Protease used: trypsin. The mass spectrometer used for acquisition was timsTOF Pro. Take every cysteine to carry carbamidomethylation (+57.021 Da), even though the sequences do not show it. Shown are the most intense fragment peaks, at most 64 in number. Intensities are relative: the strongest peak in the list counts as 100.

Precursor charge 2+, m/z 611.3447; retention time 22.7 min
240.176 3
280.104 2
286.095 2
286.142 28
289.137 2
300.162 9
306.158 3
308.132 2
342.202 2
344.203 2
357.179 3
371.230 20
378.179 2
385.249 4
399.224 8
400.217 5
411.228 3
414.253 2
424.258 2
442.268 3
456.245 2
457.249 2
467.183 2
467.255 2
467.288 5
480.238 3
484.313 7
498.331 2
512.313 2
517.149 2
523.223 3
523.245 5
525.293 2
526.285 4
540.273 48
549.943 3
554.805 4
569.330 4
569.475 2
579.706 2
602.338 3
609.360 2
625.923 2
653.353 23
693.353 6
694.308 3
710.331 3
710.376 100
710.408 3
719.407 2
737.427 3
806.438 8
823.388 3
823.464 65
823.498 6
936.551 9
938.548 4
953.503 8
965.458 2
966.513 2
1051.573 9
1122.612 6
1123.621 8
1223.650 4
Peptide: VADILGLPHMR
ID confidence: 99%
Close rivals: none in contention
Mods: none
Elemental formula: C54H92N16O14S
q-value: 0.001
Neutral mass: 1220.675 Da
Residues whose order the peaks leave open: P8-H9, M10-R11
What each peak is: 306.158: y2 +MR, 540.273: y4 +PH, 653.353: y5 +L, 710.376: y6 +G, 823.464: y7 +L, 936.551: y8 +I, 1051.573: y9 +D, 526.285: y9^2, 1122.612: y10 +A, 286.142: b3 +VAD, 399.224: b4 +I, 512.313: b5 +L, 569.330: b6 +G, 289.137: y2-17, 523.245: y4-17, 693.353: y6-17, 806.438: y7-17, 371.230: a4, 484.313: a5, 602.338: p-18^2, 342.202: internal DIL, 1123.621: y10 isotope